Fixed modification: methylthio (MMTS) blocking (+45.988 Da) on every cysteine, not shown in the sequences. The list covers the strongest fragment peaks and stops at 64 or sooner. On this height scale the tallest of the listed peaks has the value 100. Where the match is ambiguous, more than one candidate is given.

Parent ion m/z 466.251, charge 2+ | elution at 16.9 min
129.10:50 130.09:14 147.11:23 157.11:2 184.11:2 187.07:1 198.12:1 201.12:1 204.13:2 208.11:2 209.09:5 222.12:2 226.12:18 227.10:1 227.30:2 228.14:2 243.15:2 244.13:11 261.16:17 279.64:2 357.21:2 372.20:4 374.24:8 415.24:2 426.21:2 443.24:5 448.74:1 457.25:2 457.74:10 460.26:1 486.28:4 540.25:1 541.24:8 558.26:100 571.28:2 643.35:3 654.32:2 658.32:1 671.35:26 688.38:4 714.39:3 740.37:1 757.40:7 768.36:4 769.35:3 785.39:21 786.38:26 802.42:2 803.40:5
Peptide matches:
#1 RSQADINK (almost certain)
PTMs: none
Elemental formula: C37H66N14O14
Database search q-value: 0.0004
Precursor neutral mass: 930.487 Da
Order taken from the database: R1-Q3
Ions assigned: y1-H2O at 129.10, y1-NH3 at 130.09, y1 at 147.11, internal AD at 187.07, b4²⁺ at 222.12, internal IN at 228.14, y2-H2O at 243.15, y2-NH3 at 244.13, y2 at 261.16, b5²⁺ at 279.64, y3-NH3 at 357.21, b3 at 372.20, y3 at 374.24, a4 at 415.24, b4-NH3 at 426.21, b4 at 443.24, precursor-H2O²⁺ at 457.25, precursor-NH3²⁺ at 457.74, b5-H2O at 540.25, b5-NH3 at 541.24, b5 at 558.26, a6 at 643.35, b6-NH3 at 654.32, b6 at 671.35, a7 at 757.40, b7-NH3 at 768.36, b7 at 785.39

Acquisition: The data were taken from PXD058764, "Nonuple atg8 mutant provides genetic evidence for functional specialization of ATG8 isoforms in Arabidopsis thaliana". organism=Arabidopsis thaliana. Sample details: strain: Col-0; material: seedlings, 7-day-old; extract: streptavidin pull-down of biotinylated proteins, on-bead trypsin digest. The peptides come from proteins digested with trypsin. Instrument and fragmentation method: Orbitrap Exploris 480, HCD.